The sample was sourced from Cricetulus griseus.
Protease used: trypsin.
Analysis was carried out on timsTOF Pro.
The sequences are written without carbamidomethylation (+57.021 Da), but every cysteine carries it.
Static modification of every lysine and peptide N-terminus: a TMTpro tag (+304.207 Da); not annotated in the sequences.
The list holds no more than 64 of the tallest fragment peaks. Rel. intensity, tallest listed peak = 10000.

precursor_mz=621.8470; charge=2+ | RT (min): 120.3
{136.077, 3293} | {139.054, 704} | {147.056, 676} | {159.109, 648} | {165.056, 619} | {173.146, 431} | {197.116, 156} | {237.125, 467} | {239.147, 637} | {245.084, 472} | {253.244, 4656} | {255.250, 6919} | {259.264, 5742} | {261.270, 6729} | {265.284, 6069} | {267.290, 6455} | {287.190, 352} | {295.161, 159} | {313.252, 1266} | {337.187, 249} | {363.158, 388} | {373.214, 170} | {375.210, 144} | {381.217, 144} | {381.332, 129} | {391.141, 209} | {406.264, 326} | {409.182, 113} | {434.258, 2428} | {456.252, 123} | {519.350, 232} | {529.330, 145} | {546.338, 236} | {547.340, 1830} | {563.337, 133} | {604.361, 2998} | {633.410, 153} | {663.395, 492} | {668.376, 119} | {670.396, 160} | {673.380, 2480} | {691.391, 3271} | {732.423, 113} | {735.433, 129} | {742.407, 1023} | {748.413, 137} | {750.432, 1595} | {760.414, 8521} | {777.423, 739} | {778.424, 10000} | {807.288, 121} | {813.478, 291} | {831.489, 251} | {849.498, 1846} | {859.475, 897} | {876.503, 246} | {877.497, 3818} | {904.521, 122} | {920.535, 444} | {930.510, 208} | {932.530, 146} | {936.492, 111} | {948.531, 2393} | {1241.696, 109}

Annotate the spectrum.
295.161 is y2 +LY, 434.258 is b1 +E, 547.340 is b2 +L, 604.361 is b3 +G, 691.391 is b4 +S, 778.424 is b5 +S, 877.497 is b6 +V, 948.531 is b7 +A, 529.330 is b2-H2O, 673.380 is b4-H2O, 760.414 is b5-H2O, 859.475 is b6-H2O, 930.510 is b7-H2O, 406.264 is a1, 519.350 is a2, 663.395 is a4, 750.432 is a5, 849.498 is a6, 920.535 is a7, 136.077 is Y immonium

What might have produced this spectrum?
ELGSSVALY
ID confidence: 0.99

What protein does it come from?
histone acetyltransferase (H671_7g18510, A0A061HXP4), residues 2069 to 2077; it is shared, with other genes numbering 1.

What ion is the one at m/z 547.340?
It is b2 at m/z 547.340: the first 2 residues (EL), charge 1+.

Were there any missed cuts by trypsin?
None.